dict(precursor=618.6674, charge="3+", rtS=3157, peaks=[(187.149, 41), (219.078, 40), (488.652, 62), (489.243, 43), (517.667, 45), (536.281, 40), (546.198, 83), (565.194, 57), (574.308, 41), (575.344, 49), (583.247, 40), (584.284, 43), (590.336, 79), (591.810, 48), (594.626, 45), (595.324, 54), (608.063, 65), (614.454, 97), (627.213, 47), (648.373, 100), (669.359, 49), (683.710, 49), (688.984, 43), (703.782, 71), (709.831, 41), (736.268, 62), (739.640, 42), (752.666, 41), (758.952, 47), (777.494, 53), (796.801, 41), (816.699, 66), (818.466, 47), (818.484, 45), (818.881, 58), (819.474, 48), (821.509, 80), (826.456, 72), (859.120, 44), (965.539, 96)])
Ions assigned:
mz,ion
648.37,y6
818.47,y8
965.54,y9
590.34,y11^2+
826.46,y15^2+
819.47,y8 13C
Best match: AMMDIITLFGLTANSKK
Est. probability: 90%
Modified residues: none | Formula: C82H140N20O24S2 | Precursor mass error: +0.7 ppm | Explained intensity: 20% | Bond coverage: 5 of 16 | Protein match: Carnitine O-palmitoyltransferase 1, liver isoform (Cpt1a, P97742) | Stretches of unproven order: A1-M2, M3-I6, T7-L8, G10-L11, T12-K17

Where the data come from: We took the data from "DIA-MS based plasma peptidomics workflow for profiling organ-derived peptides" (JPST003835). The sample is from Mus musculus. Experimental condition: material: liver; extract: endogenous peptide extract. Protease treatment was omitted before the peptides were measured. Measured on timsTOF HT.